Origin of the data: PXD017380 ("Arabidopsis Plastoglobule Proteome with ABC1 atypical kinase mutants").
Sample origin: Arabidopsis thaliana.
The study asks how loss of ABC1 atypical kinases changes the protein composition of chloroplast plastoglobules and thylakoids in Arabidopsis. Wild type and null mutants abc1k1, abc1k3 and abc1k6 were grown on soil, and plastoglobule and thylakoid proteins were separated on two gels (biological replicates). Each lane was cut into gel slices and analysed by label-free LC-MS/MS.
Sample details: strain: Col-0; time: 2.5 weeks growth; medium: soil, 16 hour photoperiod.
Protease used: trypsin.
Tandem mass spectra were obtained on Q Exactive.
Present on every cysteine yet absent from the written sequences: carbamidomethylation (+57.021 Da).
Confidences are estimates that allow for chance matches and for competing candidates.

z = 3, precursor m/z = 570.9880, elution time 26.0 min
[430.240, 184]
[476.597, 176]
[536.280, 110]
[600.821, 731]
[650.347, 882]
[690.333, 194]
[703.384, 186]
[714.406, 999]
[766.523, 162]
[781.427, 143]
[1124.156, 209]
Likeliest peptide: (+42.01)-AGIKVFGHPASTATRR (0.90)
Calculated monoisotopic mass: 1709.9325 Da
Share of listed intensity explained: 75%
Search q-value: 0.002
Order not fixed by the main ion series: A1-I3, F6-H8, P9-R16
Peak assignments:
y8^2 430.240
y13^3 476.597
y11^2 600.821
y12^2 650.347
y13^2 714.406